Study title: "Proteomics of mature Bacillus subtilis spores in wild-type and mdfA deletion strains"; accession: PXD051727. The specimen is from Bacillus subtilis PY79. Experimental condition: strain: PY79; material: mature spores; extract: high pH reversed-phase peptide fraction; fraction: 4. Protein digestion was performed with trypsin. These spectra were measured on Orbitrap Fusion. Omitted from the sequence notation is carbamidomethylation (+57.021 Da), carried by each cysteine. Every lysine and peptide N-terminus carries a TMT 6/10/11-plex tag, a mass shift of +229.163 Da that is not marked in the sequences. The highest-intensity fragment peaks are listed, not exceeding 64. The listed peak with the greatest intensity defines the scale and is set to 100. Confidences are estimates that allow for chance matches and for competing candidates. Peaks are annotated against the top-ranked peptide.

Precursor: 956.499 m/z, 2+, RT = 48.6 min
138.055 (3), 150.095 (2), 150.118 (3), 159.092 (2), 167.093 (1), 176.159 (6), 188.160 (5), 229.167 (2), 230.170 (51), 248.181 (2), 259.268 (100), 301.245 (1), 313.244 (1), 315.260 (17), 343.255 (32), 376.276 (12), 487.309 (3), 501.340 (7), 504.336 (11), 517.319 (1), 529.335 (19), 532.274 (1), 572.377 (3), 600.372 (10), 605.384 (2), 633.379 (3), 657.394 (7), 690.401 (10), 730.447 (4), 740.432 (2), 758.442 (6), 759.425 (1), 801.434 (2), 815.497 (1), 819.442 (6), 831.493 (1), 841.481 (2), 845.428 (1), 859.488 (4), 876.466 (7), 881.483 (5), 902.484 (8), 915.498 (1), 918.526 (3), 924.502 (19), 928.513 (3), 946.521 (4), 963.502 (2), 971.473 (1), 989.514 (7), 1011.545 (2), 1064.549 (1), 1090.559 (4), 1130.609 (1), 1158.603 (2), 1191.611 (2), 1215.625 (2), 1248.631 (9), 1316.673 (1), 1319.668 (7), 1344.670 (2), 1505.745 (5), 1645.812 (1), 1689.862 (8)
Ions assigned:
y1 376.28
y2 504.34
y3 633.38
y4 690.40
y5 819.44
b1 343.26
b2 529.34
b3 600.37
b4 657.39
b5 758.44
b6 859.49
b7 946.52
y2-NH3 487.31
y5-H2O 801.43
y6-CH4SO 902.48
y7-CH4SO 989.51
y8-CH4SO 1090.56
y9-CH4SO 1191.61
y10-CH4SO 1248.63
y11-CH4SO 1319.67
y12-CH4SO 1505.75
b5-H2O 740.43
b6-H2O 841.48
b7-H2O 928.51
b9-CH4SO 1158.60
b10-CH4SO 1215.63
b11-CH4SO 1344.67
a1 315.26
a2 501.34
a3 572.38
a5 730.45
a6 831.49
a7 918.53
prec-CH4SO 2+ 924.50
immonium W 159.09
tag ion 230.17
First choice: LWAGTTSM[+15.9949]EGEQK
Posterior probability: 99%
Theoretical neutral mass: 1910.9814 Da
Backbone bonds with an ion: 12 of 12
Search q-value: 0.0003
Source protein: Putative sugar lactone lactonase YvrE (yvrE, O34940)
Position in protein: 110-122
Residues whose order the peaks leave open: none